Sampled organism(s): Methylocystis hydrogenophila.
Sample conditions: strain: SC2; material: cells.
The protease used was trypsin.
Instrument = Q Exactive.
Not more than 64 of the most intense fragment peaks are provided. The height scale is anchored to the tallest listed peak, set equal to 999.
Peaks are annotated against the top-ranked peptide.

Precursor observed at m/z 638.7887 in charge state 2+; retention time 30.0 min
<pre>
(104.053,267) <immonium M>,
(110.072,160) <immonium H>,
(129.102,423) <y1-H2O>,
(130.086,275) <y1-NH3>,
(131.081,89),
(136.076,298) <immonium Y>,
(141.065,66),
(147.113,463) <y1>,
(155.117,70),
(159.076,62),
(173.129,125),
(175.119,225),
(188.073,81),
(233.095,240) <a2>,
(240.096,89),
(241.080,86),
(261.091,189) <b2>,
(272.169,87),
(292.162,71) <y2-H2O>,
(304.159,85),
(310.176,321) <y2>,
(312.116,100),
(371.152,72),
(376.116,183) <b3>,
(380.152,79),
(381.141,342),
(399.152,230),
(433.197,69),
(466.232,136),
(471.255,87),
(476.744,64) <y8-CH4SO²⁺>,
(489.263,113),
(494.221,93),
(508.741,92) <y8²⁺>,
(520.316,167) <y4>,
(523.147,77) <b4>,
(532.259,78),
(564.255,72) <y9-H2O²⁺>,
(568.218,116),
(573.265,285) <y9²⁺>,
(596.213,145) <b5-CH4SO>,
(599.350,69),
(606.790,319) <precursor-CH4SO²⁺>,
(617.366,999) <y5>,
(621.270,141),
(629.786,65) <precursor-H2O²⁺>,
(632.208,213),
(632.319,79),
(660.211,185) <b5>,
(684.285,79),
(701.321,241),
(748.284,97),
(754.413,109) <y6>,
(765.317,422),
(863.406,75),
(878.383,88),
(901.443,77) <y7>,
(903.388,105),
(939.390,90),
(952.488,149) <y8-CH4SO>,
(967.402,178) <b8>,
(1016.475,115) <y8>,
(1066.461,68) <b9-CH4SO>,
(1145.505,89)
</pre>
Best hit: MEDM(+15.99)HPPLYK
Reliability: 0.99
Mods: oxidation on M4; Elemental formula: C56H85N13O17S2; Theoretical neutral mass: 1275.5628 Da; Intensity explained: 58%; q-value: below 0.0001; Precursor neutral mass: 1275.563 Da